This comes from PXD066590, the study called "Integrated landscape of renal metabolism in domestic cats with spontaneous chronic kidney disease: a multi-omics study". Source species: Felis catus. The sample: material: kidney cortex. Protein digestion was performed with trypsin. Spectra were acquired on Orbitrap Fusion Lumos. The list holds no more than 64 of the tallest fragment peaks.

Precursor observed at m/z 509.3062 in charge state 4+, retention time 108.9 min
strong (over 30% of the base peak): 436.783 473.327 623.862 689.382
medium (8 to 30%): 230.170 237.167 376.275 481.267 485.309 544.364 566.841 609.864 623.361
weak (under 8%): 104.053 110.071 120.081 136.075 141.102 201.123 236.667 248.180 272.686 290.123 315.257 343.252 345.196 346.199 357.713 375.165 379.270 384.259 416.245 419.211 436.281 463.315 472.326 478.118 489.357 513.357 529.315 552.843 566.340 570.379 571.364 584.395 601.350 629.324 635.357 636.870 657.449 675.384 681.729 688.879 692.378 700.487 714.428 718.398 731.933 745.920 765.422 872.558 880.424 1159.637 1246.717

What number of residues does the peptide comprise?
Length: 12 residues.

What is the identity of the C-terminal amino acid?
Lysine (K)

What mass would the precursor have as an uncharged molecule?
(m/z − 1.00728) × 4 = 2033.196 Da.

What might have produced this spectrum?
[+229.1629]-K[+229.1629]GLDPYNMLAPK[+229.1629] (high)

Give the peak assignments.
mz,ion
376.275,y1
473.327,y2
237.167,y2++
544.364,y3
272.686,y3++
657.449,y4
379.270,b3++
872.558,b4
436.783,b4++
485.309,b5++
566.841,b6++
1246.717,b7
623.862,b7++
689.382,b8++
745.920,b9++
375.165,internal-PYN
104.053,Imm-M
136.075,Imm-Y
230.170,tag ion

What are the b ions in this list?
b3, b4, b5, b6, b7, b8 and b9.

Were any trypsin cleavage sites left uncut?
Yes, 1; the enzyme did not cut after K1.